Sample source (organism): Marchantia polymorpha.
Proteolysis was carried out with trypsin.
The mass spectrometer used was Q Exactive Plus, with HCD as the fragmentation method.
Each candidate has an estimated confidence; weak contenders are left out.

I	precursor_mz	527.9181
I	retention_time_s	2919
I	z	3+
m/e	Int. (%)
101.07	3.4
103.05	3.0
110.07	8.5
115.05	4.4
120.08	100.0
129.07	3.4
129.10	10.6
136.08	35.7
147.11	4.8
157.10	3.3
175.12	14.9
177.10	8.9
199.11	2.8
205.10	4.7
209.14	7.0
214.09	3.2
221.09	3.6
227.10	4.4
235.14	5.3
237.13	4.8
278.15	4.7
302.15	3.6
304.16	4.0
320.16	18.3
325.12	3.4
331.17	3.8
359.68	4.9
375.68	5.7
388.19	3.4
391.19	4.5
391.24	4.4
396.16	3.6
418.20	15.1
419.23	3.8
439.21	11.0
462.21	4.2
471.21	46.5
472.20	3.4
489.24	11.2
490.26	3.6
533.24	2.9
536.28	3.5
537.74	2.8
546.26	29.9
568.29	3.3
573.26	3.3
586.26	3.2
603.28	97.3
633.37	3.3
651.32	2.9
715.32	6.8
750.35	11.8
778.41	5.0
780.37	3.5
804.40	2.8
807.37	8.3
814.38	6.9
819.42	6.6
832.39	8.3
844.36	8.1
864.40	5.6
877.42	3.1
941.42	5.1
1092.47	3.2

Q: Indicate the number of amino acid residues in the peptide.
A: Residue count: 18.

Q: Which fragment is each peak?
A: int AG-CO (101.07) | int GG (115.05) | immonium F (120.08) | int AG (129.07) | a(2) (129.10) | immonium Y (136.08) | b(2) (157.10) | y(1) (175.12) | int GF-CO (177.10) | int GF (205.10) | int GY (221.09) | y(6)(2+) (302.15) | y(2) (304.16) | b(3) (320.16) | y(7)(2+) (375.68) | y(3) (418.20) | b(4) (419.23) | y(4) (489.24) | y(13)-H2O(2+) (537.74) | y(5) (546.26) | y(14)-H2O(2+) (573.26) | y(6)-NH3 (586.26) | y(6) (603.28) | y(7) (750.35) | a(11) (804.40) | y(8) (807.37) | b(11)-H2O (814.38) | b(11) (832.39) | y(9) (864.40) | y(13) (1092.47)

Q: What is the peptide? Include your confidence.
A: VGYVAGGGGGGFGGANER - confident